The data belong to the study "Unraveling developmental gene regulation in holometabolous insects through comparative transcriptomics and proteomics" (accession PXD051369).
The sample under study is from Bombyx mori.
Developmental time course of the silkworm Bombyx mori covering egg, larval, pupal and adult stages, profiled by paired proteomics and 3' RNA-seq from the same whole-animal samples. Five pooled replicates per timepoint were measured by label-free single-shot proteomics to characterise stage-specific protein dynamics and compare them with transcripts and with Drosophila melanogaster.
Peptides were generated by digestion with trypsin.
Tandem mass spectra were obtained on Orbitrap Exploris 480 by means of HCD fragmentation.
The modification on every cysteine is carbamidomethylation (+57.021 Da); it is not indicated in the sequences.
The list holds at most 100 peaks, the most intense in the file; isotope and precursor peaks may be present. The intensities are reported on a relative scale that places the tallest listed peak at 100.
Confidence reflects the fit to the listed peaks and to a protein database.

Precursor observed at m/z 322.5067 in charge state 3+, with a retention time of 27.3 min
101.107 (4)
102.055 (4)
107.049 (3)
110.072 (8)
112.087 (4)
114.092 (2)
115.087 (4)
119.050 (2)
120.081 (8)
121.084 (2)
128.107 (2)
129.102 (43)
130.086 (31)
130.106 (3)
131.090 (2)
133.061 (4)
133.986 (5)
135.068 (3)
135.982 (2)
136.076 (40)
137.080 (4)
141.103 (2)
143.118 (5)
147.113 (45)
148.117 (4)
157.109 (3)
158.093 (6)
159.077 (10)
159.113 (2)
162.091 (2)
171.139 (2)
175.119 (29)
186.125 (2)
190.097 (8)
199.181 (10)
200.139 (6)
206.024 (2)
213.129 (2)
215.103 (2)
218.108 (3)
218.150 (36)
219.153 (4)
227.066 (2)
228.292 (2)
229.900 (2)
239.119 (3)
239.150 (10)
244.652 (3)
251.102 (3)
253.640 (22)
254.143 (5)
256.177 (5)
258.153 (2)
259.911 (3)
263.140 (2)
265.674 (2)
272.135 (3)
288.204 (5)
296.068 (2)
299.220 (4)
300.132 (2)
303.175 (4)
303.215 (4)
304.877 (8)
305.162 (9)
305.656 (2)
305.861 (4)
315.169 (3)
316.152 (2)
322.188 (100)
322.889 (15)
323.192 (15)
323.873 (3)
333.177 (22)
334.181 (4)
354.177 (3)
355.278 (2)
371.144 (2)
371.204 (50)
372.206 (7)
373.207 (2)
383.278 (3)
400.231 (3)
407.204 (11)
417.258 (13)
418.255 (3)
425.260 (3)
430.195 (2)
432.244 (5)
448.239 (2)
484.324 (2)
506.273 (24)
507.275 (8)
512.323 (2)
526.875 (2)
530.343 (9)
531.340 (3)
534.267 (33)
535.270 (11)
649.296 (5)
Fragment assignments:
147.113 y1
218.150 y2
333.177 y3
432.244 y4
256.177 b2
371.204 b3
534.267 b4
129.102 y1-18
130.086 y1-17
200.139 y2-18
315.169 y3-18
316.152 y3-17
239.150 b2-17
120.081 b2-17^2
354.177 b3-17
506.273 a4
215.103 int(VD)
263.140 int(YV)
272.135 int(RD)
101.107 imm(K)
112.087 imm(R-17)
136.076 imm(Y)
130.106 y1-18 M+1
131.090 y1-17 M+1
137.080 imm(Y) M+1
148.117 y1 M+1
219.153 y2 M+1
334.181 y3 M+1
372.206 b3 M+1
373.207 b3 M+2
507.275 a4 M+1
535.270 b4 M+1
Hits:
1. VRDYVDAK	99%
Monoisotopic mass: 964.4978 Da; Bonds covered: 6 of 7; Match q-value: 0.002; Neutral mass: 964.498 Da; Order not shown by the fragments: V1-R2